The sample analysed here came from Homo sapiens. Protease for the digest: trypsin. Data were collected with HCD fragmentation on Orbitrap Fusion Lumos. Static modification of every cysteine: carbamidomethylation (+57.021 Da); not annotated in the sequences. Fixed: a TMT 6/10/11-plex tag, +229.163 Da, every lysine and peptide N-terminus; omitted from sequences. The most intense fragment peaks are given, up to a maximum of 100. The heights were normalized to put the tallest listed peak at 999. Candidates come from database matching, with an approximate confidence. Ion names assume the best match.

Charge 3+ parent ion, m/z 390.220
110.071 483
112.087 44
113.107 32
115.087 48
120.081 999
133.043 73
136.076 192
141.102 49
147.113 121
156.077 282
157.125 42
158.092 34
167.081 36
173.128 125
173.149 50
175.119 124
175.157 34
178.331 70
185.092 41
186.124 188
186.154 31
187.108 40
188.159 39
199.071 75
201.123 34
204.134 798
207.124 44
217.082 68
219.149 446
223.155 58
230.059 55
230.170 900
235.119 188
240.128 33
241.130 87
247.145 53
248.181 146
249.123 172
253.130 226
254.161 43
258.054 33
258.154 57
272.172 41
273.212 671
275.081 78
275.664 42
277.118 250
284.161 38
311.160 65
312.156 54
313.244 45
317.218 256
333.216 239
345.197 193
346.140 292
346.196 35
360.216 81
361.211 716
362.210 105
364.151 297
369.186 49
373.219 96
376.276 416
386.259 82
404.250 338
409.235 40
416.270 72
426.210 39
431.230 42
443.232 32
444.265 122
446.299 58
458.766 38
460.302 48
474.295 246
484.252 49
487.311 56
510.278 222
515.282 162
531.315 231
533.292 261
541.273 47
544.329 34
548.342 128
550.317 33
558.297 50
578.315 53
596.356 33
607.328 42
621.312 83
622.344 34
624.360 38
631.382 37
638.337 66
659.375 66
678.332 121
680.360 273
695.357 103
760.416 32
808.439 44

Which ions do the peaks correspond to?
mz,ion
110.071,immonium H
112.087,immonium R-NH3
156.077,y1
230.170,cleaved tag
235.119,y2-H2O
253.130,y2
311.160,y5-NH3++
333.216,a1
361.211,b1
409.235,y3
446.299,a2
458.766,b6++
474.295,b2
510.278,y4
531.315,b3
621.312,y5-NH3
631.382,a4
638.337,y5
659.375,b4
678.332,y6-NH3
695.357,y6
760.416,b5
808.439,y7

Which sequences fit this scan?
1. MLGQTRPH: confident, 99%